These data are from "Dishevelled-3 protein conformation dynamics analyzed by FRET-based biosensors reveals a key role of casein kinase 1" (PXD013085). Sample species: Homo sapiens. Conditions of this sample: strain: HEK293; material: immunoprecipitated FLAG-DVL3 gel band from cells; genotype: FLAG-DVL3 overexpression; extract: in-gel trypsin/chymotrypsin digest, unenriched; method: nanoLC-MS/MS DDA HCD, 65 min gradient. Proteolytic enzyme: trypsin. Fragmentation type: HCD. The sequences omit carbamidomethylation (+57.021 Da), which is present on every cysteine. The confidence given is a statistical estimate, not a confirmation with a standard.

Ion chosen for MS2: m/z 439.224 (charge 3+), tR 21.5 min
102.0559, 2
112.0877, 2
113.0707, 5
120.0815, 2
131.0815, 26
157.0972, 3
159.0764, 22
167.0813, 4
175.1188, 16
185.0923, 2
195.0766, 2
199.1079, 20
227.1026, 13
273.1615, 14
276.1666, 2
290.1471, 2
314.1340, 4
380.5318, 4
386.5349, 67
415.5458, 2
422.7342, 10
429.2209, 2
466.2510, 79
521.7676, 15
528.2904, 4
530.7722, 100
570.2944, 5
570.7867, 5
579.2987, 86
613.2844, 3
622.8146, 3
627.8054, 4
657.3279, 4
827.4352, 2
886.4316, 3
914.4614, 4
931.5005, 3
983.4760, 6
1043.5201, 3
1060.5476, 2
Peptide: ASPESGLEVRDR, 0.99
PTMs: none
Elemental formula: C53H90N18O21
Calculated monoisotopic mass: 1314.6528 Da
Bond coverage: 8 of 11
Source protein: Segment polarity protein dishevelled homolog DVL-3 (DVL3, Q92997)
Measured neutral mass: 1314.650 Da
Specificity: one end was not made by the enzyme
Stretches of unproven order: G6-E8, V9-R10
Fragment matches:
102.0559, 2 [imm E]
112.0877, 2 [imm R-NH3]
113.0707, 5 [n/a]
120.0815, 2 [n/a]
131.0815, 26 [a(2)+]
157.0972, 3 [int(SP-CO)]
159.0764, 22 [b(2)+]
167.0813, 4 [int(SP-H2O)]
175.1188, 16 [y(1)+]
185.0923, 2 [int(SP)]
195.0766, 2 [n/a]
199.1079, 20 [int(PE-CO)]
227.1026, 13 [int(PE)]
273.1615, 14 [y(4)++]
276.1666, 2 [n/a]
290.1471, 2 [y(2)+]
314.1340, 4 [int(SPE)]
380.5318, 4 [n/a]
386.5349, 67 [y(10)+++]
415.5458, 2 [y(11)+++]
422.7342, 10 [y(7)++]
429.2209, 2 [y(3)-NH3+]
466.2510, 79 [y(8)++]
521.7676, 15 [y(9)-H2O++]
528.2904, 4 [y(4)-NH3+]
530.7722, 100 [y(9)++]
570.2944, 5 [y(10)-H2O++]
570.7867, 5 [y(10)-NH3++]
579.2987, 86 [y(10)++]
613.2844, 3 [int(PESGLE)]
622.8146, 3 [y(11)++]
627.8054, 4 [n/a]
657.3279, 4 [y(5)-NH3+]
827.4352, 2 [y(7)-NH3+]
886.4316, 3 [n/a]
914.4614, 4 [y(8)-NH3+]
931.5005, 3 [y(8)+]
983.4760, 6 [n/a]
1043.5201, 3 [y(9)-NH3+]
1060.5476, 2 [n/a]